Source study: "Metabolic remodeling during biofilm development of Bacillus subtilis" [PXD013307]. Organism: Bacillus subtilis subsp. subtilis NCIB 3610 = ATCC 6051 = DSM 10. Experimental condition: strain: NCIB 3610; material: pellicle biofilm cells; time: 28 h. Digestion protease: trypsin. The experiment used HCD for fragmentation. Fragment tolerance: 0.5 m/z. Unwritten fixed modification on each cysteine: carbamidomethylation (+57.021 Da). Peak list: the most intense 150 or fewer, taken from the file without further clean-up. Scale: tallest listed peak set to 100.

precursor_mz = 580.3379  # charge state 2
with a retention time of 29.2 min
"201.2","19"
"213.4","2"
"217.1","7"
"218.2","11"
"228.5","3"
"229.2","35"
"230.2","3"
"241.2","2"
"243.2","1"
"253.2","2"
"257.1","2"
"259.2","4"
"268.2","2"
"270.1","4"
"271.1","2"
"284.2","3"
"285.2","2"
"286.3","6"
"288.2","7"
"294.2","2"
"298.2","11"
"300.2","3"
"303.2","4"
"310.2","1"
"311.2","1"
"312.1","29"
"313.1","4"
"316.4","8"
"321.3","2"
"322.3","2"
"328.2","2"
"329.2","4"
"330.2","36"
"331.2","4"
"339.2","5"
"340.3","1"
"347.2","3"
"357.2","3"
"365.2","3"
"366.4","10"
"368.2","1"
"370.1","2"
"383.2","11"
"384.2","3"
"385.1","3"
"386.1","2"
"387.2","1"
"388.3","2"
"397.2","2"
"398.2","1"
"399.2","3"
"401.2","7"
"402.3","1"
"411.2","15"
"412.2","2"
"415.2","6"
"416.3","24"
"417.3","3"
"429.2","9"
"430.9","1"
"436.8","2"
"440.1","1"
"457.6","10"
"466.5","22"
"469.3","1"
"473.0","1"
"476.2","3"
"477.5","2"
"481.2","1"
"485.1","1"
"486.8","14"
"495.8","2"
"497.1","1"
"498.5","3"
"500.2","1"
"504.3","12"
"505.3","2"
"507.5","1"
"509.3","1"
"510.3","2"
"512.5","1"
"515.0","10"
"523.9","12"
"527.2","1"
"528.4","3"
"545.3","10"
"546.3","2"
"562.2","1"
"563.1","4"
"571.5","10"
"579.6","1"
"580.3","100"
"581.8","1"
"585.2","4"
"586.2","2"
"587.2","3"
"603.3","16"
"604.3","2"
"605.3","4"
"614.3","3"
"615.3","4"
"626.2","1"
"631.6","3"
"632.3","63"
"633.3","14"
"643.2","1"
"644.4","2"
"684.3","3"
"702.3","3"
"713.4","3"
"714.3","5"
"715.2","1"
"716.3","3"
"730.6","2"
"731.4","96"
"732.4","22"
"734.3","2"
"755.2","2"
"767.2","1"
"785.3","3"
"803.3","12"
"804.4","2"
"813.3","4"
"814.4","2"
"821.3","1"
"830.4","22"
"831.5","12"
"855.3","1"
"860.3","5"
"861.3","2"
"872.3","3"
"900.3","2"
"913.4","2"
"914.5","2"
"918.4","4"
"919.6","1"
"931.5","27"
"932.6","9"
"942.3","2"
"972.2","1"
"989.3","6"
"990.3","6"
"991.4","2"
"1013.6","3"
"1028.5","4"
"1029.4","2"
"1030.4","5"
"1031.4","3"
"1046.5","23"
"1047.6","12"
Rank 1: IDTVVSELRK (high, 99%)
Elemental formula: C50H90N14O17
Calculated mass: 1158.6608 Da
Error: +0.4 ppm
Backbone bonds with an ion: 8 of 9
Species: Bacillus subtilis
Stretches of unproven order: R9-K10
Peak identities: 303.2 y2 | 416.3 y3 | 545.3 y4 | 632.3 y5 | 731.4 y6 | 366.4 y6²⁺ | 830.4 y7 | 931.5 y8 | 466.5 y8²⁺ | 1046.5 y9 | 523.9 y9²⁺ | 229.2 b2 | 330.2 b3 | 429.2 b4 | 399.2 y3-NH3 | 614.3 y5-H2O | 713.4 y6-H2O | 914.5 y8-NH3 | 1028.5 y9-H2O | 312.1 b3-H2O | 411.2 b4-H2O | 510.3 b5-H2O | 201.2 a2 | 401.2 a4 | 571.5 precursor-H2O²⁺ | 412.2 b4-H2O isotope | 417.3 y3 isotope | 546.3 y4 isotope | 633.3 y5 isotope | 732.4 y6 isotope | 831.5 y7 isotope | 932.6 y8 isotope | 1047.6 y9 isotope